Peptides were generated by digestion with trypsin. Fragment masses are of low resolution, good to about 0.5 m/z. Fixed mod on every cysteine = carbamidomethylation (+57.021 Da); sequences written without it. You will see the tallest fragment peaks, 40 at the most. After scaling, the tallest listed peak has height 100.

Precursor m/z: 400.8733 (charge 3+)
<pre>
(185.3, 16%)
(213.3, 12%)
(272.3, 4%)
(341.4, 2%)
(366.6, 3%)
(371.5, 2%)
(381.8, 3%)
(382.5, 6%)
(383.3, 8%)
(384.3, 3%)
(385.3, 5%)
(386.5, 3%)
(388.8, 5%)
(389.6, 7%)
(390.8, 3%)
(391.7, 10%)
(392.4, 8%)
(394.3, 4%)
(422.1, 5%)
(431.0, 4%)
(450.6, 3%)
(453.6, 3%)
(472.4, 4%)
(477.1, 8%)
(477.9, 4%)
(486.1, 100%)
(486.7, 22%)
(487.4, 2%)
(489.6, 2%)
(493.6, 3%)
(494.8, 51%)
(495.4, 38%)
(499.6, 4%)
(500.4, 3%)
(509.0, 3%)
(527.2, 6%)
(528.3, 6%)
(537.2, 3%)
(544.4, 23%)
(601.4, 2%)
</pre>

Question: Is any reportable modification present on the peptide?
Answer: None to report.

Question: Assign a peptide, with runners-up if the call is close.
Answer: LVQQMETHSK
Match probability: 99%

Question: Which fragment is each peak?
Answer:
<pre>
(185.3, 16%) [a(2)]
(213.3, 12%) [b(2)]
(272.3, 4%) [?]
(341.4, 2%) [?]
(366.6, 3%) [?]
(371.5, 2%) [?]
(381.8, 3%) [?]
(382.5, 6%) [?]
(383.3, 8%) [?]
(384.3, 3%) [?]
(385.3, 5%) [?]
(386.5, 3%) [?]
(388.8, 5%) [?]
(389.6, 7%) [?]
(390.8, 3%) [?]
(391.7, 10%) [?]
(392.4, 8%) [?]
(394.3, 4%) [?]
(422.1, 5%) [?]
(431.0, 4%) [?]
(450.6, 3%) [?]
(453.6, 3%) [?]
(472.4, 4%) [?]
(477.1, 8%) [?]
(477.9, 4%) [?]
(486.1, 100%) [?]
(486.7, 22%) [?]
(487.4, 2%) [?]
(489.6, 2%) [?]
(493.6, 3%) [?]
(494.8, 51%) [y(8)++]
(495.4, 38%) [?]
(499.6, 4%) [?]
(500.4, 3%) [?]
(509.0, 3%) [?]
(527.2, 6%) [?]
(528.3, 6%) [?]
(537.2, 3%) [?]
(544.4, 23%) [y(9)++]
(601.4, 2%) [y(5)]
</pre>

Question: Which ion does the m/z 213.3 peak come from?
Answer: That peak, m/z 213.3, is b(2): the first 2 residues (LV), charge 1+.

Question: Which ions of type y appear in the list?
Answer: y5, y8 and y9.